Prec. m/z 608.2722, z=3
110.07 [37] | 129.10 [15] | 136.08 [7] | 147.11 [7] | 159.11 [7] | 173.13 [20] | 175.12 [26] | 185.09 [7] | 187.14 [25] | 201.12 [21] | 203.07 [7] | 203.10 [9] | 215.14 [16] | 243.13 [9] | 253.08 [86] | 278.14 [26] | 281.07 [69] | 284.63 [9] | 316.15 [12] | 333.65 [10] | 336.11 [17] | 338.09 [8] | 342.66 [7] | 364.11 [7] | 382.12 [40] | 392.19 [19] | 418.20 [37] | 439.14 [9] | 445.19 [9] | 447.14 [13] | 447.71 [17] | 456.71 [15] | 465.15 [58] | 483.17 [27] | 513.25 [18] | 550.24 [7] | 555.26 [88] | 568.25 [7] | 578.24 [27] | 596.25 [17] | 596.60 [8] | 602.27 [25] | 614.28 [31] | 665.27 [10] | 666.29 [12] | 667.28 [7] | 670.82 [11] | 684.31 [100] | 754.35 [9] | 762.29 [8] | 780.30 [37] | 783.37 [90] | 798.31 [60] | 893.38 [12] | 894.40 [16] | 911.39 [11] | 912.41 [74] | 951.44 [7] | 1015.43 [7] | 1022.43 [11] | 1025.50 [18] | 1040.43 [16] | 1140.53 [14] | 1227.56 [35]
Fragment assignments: y5 684.31, y6 783.37, y4 555.26, a2 253.08, y7 912.41, b2 281.07, b7 798.31, b4-18 465.15, b3 382.12, imm H 110.07, y3 418.20, b7-18 780.30, y10 1227.56, y10(2+) 614.28, b4 483.17, b5-18 578.24, y1 175.12, y4(2+) 278.14, prec-18(3+) 602.27, TI-28 internal 187.14, IS internal 201.12, IS-28 internal 173.13, y6(2+) 392.19, y8(2+) 513.25, y8 1025.50, y7-18(2+) 447.71, b5 596.25, y7-18 894.40, b9 1040.43, TI internal 215.14, y7(2+) 456.71, y9 1140.53, ISD internal 316.15, y5-18 666.29, b8-18 893.38, b8 911.39, b9-18 1022.43, y11(2+) 670.82, y5-18(2+) 333.65, b6-18 665.27, TT internal 203.10, SDIE internal 445.19, IE internal 243.13, y5(2+) 342.66, SD internal 203.07, b3-18 364.11, a5 568.25, TT-18 internal 185.09, y5-17 667.28
Candidate peptides:
* C(+39.99)HTTISDIEVEHNER, 75%

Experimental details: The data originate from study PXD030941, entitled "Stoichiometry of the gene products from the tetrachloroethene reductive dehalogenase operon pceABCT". The sample material stems from Dehalobacter restrictus. Proteolytic enzyme: trypsin. The instrument in this experiment was Orbitrap Exploris 480; ions were fragmented by HCD.